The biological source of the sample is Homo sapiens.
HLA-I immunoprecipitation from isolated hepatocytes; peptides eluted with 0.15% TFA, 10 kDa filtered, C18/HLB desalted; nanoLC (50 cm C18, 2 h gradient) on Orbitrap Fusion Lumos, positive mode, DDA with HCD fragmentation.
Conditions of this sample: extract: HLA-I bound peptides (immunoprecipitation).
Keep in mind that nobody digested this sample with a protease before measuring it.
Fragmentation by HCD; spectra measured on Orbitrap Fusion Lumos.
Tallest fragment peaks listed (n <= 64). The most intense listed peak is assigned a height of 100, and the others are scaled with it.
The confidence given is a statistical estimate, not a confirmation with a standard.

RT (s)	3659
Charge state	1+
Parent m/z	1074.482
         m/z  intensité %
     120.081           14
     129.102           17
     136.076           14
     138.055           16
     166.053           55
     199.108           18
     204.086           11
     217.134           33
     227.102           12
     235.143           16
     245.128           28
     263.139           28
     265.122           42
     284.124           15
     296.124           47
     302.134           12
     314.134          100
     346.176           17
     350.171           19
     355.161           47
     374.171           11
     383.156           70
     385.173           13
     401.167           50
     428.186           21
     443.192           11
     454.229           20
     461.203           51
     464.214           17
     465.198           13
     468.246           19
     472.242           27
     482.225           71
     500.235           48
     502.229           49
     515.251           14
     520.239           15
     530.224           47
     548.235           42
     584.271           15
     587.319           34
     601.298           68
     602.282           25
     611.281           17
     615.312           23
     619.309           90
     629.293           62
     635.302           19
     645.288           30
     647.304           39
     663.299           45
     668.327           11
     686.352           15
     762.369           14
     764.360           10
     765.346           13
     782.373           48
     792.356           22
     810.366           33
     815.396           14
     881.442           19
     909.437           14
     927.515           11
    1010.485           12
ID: FPTDSVYVM[Oxidation]
Reliability: 0.99
Next best: none
Elemental formula: C49H71N9O16S; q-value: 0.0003; Protein match: Unconventional myosin-VIIa (MYO7A, Q13402); Protein's organism: Homo sapiens; Precursor neutral mass: 1073.475 Da; Residues whose order the peaks leave open: F1-P2
Assigned peaks:
- 166.053: y1
- 265.122: y2
- 428.186: y3
- 245.128: b2
- 346.176: b3
- 461.203: b4
- 548.235: b5
- 647.304: b6
- 810.366: b7
- 909.437: b8
- 443.192: b4-H2O
- 530.224: b5-H2O
- 629.293: b6-H2O
- 792.356: b7-H2O
- 217.134: a2
- 520.239: a5
- 619.309: a6
- 782.373: a7
- 881.442: a8
- 1010.485: precursor-CH4SO
- 284.124: int(DSV-H2O)
- 296.124: int(PTD-H2O)
- 302.134: int(DSV)
- 314.134: int(PTD)
- 350.171: int(SVY)
- 401.167: int(PTDS)
- 465.198: int(DSVY)
- 500.235: int(PTDSV)
- 663.299: int(PTDSVY)
- 120.081: imm F
- 136.076: imm Y